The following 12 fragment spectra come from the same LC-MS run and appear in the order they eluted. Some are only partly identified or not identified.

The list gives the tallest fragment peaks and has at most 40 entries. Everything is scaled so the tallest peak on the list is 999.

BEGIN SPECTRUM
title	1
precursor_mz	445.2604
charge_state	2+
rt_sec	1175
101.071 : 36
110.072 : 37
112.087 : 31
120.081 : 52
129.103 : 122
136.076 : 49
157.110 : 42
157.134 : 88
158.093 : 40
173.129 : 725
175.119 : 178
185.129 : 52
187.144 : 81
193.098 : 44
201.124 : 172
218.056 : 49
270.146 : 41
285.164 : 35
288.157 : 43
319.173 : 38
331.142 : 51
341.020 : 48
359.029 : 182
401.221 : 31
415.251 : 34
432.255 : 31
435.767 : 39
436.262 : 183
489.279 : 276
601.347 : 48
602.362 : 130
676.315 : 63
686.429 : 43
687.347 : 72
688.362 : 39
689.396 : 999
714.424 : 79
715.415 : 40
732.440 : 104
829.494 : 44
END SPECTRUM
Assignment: TVSLGLGSR
P(correct): 65%
Runners-up: TVSIGIGSR, 35%
Mass alone cannot separate the I and L versions.
Peak labels, assuming the first:
m/z 112.087: imm R-NH3
m/z 157.110: y1-H2O
m/z 158.093: y1-NH3
m/z 173.129: a2
m/z 175.119: y1
m/z 201.124: b2
m/z 270.146: b3-H2O
m/z 288.157: b3
m/z 319.173: y3
m/z 432.255: y4
m/z 489.279: y5
m/z 602.362: y6
m/z 689.396: y7

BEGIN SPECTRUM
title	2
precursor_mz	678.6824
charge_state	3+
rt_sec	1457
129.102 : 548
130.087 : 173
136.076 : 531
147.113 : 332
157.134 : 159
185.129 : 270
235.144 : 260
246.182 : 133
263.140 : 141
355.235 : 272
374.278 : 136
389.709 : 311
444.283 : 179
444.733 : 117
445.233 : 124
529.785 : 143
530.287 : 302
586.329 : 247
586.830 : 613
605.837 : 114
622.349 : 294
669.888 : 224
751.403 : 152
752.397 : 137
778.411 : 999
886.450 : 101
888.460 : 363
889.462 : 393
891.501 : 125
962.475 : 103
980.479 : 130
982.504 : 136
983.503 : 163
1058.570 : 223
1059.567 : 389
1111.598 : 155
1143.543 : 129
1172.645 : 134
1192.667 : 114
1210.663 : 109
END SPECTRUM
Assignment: VYLEKDMTYLPQDYKK
P(correct): 90%
Runners-up: nothing close
Explained intensity: 40%
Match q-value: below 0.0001
Peak labels:
m/z 129.102: y1-H2O
m/z 130.087: y1-NH3
m/z 136.076: imm Y
m/z 147.113: y1
m/z 235.144: a2
m/z 263.140: b2
m/z 389.709: y6 2+
m/z 778.411: y6
m/z 886.450: y14 2+
m/z 891.501: y7
m/z 962.475: b8-H2O
m/z 980.479: b8
m/z 1143.543: b9
Likely interfering peptide: LAIGIHDFDKVK (2+, m/z 678.39): b2 185.129, y2 246.182, b4 355.235, y3 374.278, y6 751.403, y7 888.460, b9 982.504, y9 1058.570

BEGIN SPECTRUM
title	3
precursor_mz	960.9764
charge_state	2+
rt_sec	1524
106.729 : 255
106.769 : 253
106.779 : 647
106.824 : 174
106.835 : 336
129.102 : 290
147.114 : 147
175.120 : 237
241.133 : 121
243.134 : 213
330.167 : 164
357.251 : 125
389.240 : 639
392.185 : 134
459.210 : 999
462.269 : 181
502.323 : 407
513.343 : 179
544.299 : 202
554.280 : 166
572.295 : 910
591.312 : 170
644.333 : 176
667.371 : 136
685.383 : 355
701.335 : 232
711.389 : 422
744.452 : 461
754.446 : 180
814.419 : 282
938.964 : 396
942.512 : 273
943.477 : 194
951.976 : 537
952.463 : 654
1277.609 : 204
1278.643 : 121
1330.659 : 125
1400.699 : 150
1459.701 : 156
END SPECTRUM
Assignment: TRLSGEWGNSIEESSLR
P(correct): 90%
Runners-up: nothing close
Explained intensity: 31%
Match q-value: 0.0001
Peak labels:
m/z 175.120: y1
m/z 241.133: b2-NH3
m/z 330.167: internal SIE
m/z 459.210: internal SIEE
m/z 462.269: y4
m/z 591.312: y5
m/z 644.333: b6
m/z 951.976: parent-H2O 2+
m/z 952.463: parent-NH3 2+
m/z 1277.609: y11
m/z 1330.659: b12
m/z 1459.701: b13

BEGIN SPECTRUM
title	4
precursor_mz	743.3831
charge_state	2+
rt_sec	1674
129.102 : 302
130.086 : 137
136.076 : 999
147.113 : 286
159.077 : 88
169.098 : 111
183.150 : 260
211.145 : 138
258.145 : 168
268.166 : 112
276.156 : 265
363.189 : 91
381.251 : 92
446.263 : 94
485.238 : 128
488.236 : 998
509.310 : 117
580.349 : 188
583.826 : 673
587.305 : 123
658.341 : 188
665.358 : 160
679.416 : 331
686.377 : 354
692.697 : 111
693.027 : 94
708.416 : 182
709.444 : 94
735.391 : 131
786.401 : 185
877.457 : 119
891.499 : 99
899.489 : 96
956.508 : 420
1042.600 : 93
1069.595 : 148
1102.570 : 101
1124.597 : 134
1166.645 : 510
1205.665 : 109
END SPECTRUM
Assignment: DLRPIIWNDSEK
P(correct): 75%
Runners-up: something unlisted, 25%
Peak labels:
m/z 129.102: y1-H2O
m/z 130.086: y1-NH3
m/z 147.113: y1
m/z 258.145: y2-H2O
m/z 276.156: y2
m/z 363.189: y3

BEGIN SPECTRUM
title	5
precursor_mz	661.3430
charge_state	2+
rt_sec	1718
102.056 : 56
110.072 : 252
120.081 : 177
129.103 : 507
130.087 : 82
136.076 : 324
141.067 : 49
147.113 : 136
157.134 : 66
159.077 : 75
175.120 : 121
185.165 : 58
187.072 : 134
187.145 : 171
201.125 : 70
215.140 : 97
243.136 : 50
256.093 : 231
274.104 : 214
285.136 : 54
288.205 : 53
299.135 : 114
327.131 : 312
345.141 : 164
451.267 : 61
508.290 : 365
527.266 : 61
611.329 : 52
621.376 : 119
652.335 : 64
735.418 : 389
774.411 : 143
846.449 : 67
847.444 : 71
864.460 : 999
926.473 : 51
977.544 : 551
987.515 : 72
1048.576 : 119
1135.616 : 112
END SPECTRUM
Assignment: ADSAIENLGYIR
P(correct): 50%
Runners-up: ADSAIENIGYIR, 50%
Mass alone cannot separate the I and L versions.
Peak labels, assuming the first:
m/z 102.056: imm E
m/z 136.076: imm Y
m/z 159.077: a2
m/z 175.120: y1
m/z 187.072: b2
m/z 215.140: internal IE-CO
m/z 243.136: internal IE
m/z 256.093: b3-H2O
m/z 274.104: b3
m/z 288.205: y2
m/z 327.131: b4-H2O
m/z 345.141: b4
m/z 451.267: y3
m/z 508.290: y4
m/z 621.376: y5
m/z 652.335: parent-H2O 2+
m/z 735.418: y6
m/z 846.449: y7-H2O
m/z 864.460: y7
m/z 977.544: y8
m/z 1048.576: y9
m/z 1135.616: y10

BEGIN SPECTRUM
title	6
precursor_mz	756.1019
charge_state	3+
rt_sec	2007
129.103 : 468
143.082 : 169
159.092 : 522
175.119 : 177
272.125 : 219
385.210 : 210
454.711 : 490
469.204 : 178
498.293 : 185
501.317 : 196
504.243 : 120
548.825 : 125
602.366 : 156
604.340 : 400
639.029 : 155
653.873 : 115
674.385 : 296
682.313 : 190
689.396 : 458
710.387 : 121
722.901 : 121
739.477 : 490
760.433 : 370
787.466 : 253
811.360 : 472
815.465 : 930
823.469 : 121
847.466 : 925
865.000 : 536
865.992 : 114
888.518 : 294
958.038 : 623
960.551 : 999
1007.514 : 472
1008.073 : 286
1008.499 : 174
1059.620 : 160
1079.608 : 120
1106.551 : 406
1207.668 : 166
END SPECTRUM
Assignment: AAELLKIPENQVLSASTGVIGR
P(correct): 99%
Runners-up: nothing close
Explained intensity: 44%
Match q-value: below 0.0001
Peak labels:
m/z 143.082: b2
m/z 175.119: y1
m/z 272.125: b3
m/z 385.210: b4
m/z 469.204: internal PENQ
m/z 498.293: b5
m/z 501.317: y5
m/z 602.366: y6
m/z 604.340: b11 2+
m/z 653.873: b12 2+
m/z 689.396: y7
m/z 739.477: b7
m/z 760.433: y8
m/z 847.466: y9
m/z 960.551: y10
m/z 1059.620: y11
m/z 1079.608: b10
m/z 1207.668: b11
Likely interfering peptide: SQSHEIEPVVWVGKEGIEKTIEEIKR (4+, m/z 755.91): y5 674.385, b6 682.313, y6 787.466, b7 811.360, y7 888.518, b10 1106.551

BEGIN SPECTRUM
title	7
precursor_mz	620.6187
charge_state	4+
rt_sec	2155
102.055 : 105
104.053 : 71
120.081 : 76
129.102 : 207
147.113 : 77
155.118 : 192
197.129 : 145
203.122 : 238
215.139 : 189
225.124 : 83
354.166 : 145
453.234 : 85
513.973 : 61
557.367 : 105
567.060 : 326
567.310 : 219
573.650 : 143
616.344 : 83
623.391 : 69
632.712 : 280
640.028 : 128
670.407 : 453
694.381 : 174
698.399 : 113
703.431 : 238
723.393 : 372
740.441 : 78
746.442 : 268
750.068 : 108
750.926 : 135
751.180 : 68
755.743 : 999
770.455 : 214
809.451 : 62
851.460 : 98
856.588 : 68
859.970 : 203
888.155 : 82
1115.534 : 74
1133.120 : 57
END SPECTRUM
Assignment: ELEVISRIPVDDEKLKEILLK
P(correct): 45%
Runners-up: ELEVISRLPVDDEKLKEILLK, 45%
Mass alone cannot separate the I and L versions.
Peak labels, assuming the first:
m/z 102.055: a1
m/z 129.102: y1-H2O
m/z 147.113: y1
m/z 215.139: a2
m/z 225.124: b2-H2O
m/z 354.166: b3-H2O
m/z 453.234: b4-H2O
m/z 513.973: y13 3+
m/z 557.367: y9 2+
m/z 632.712: y16 3+
m/z 670.407: y17 3+
m/z 703.431: y18 3+
m/z 746.442: y19 3+
m/z 770.455: y13 2+
m/z 809.451: b7-H2O
m/z 856.588: y7
m/z 859.970: b15-H2O 2+

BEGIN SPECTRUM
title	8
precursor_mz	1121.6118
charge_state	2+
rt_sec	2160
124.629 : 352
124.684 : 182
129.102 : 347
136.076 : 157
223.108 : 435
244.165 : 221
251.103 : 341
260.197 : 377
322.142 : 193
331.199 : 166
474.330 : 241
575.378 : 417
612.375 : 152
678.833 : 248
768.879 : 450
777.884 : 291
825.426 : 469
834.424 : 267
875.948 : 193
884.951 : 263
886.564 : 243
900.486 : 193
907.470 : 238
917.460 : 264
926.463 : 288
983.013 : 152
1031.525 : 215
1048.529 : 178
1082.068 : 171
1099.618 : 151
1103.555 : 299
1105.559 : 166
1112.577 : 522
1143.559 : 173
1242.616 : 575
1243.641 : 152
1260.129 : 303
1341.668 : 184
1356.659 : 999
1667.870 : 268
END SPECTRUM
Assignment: GMLGQIEREEVNPTITTILK
P(correct): 90%
Runners-up: nothing close
Explained intensity: 52%
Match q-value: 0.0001
Peak labels:
m/z 129.102: y1-H2O
m/z 260.197: y2
m/z 474.330: y4
m/z 575.378: y5
m/z 678.833: b12 2+
m/z 768.879: b14-H2O 2+
m/z 777.884: b14 2+
m/z 825.426: b15-H2O 2+
m/z 834.424: b15 2+
m/z 875.948: b16-H2O 2+
m/z 884.951: b16 2+
m/z 886.564: y8
m/z 926.463: b17-H2O 2+
m/z 983.013: b18-H2O 2+
m/z 1143.559: b10
m/z 1242.616: b11
m/z 1356.659: b12

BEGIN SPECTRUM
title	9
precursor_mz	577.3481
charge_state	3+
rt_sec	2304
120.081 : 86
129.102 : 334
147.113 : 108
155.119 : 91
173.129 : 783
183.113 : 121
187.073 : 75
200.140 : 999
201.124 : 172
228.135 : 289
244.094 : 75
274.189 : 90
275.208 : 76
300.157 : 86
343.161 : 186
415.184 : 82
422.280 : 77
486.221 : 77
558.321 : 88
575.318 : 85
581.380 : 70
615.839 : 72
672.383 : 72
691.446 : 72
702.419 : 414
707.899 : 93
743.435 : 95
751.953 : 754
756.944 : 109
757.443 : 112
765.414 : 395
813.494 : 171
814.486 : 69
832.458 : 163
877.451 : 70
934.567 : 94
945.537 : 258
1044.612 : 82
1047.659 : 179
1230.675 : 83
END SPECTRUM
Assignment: NIVNEILDKAVVFKK
P(correct): 99%
Runners-up: nothing close
Explained intensity: 52%
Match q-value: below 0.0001
Peak labels:
m/z 120.081: imm F
m/z 129.102: y1-H2O
m/z 147.113: y1
m/z 200.140: a2
m/z 228.135: b2
m/z 244.094: internal NE
m/z 275.208: y2
m/z 343.161: internal VNE
m/z 422.280: y3
m/z 691.446: y6
m/z 702.419: y12 2+
m/z 743.435: y13-NH3 2+
m/z 751.953: y13 2+
m/z 934.567: y8
m/z 1047.659: y9
Likely interfering peptide: TVDALDAVLEKATEVR (3+, m/z 577.32): b2 201.124, y2 274.189, y5 575.318, y7 832.458, y8 945.537, y9 1044.612, y11 1230.675

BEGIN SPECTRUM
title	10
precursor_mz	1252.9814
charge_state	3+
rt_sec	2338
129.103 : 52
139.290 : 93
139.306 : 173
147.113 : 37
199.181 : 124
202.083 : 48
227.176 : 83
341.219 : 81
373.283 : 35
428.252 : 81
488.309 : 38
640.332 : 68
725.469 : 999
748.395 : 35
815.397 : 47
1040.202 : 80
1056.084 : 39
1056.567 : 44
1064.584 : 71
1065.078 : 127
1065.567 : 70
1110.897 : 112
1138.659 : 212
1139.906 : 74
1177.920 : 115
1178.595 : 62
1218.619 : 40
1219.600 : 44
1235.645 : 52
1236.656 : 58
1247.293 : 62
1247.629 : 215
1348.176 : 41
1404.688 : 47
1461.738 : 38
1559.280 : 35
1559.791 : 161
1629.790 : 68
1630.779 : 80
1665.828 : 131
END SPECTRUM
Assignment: LINSPDPVLNHVGLSSIEKNPENANNELMEDLLK
P(correct): 90%
Runners-up: nothing close
Explained intensity: 32%
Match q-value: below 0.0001
Peak labels:
m/z 129.103: y1-H2O
m/z 147.113: y1
m/z 199.181: a2
m/z 227.176: b2
m/z 341.219: b3
m/z 373.283: y3
m/z 428.252: b4
m/z 488.309: y4
m/z 640.332: b6
m/z 748.395: y6
m/z 815.397: y14 2+
m/z 1064.584: b20 2+
m/z 1065.078: b20 2+ isotope
m/z 1218.619: y10
m/z 1247.293: parent-NH3 3+
m/z 1247.629: parent-NH3 3+ isotope
m/z 1404.688: y25 2+
m/z 1629.790: y14

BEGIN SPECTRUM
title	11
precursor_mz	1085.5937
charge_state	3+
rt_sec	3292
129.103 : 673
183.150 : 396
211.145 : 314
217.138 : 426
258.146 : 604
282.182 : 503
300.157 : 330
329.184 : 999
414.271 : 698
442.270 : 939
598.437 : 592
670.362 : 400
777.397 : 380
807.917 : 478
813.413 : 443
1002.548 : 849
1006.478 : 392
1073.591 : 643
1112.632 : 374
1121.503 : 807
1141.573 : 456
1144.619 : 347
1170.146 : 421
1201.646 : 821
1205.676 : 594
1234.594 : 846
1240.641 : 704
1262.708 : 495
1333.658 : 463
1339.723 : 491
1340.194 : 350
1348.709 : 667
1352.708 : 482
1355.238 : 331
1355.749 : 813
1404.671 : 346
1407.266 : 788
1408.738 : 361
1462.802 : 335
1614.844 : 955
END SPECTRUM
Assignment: TGVALPEETIAAAKAADAILFGAAGETAADVIVK
P(correct): 60%
Runners-up: something unlisted, 40%
Peak labels:
m/z 129.103: y1-H2O
m/z 258.146: b3
m/z 282.182: internal ALP
m/z 300.157: internal DAI
m/z 329.184: b4
m/z 414.271: a5
m/z 442.270: b5
m/z 1002.548: y10
m/z 1073.591: y11
m/z 1144.619: y12
m/z 1170.146: y25-H2O 2+
m/z 1201.646: y13
m/z 1348.709: y14
m/z 1407.266: y29 2+

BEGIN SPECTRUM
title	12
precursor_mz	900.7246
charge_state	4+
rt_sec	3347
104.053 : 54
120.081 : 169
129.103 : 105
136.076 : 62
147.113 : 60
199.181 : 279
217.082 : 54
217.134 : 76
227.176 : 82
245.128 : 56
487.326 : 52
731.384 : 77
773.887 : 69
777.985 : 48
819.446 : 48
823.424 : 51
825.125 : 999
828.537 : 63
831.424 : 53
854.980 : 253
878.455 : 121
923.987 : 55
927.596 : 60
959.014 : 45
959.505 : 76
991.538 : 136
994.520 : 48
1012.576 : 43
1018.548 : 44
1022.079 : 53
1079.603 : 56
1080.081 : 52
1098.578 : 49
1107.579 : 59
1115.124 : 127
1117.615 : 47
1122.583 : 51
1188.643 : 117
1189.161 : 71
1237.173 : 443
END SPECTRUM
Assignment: SEITLDDLIELYDSNGLPPEIVKDVVDDLNKK
P(correct): 60%
Runners-up: something unlisted, 40%
Peak labels:
m/z 129.103: y1-H2O
m/z 136.076: imm Y
m/z 147.113: y1
m/z 217.082: b2
m/z 854.980: y15 2+

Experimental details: Species in the dataset: Nitratidesulfovibrio vulgaris str. Hildenborough and Methanococcus maripaludis S2. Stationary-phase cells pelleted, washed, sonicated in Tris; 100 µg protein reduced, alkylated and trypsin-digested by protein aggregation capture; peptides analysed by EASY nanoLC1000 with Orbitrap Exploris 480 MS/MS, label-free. The sample: treatment: monoculture; material: whole cells; medium: CCMA medium, anaerobic, 37 °C; time: stationary phase. The protease here was trypsin. Note that the data were acquired on Orbitrap Exploris 480 with HCD fragmentation.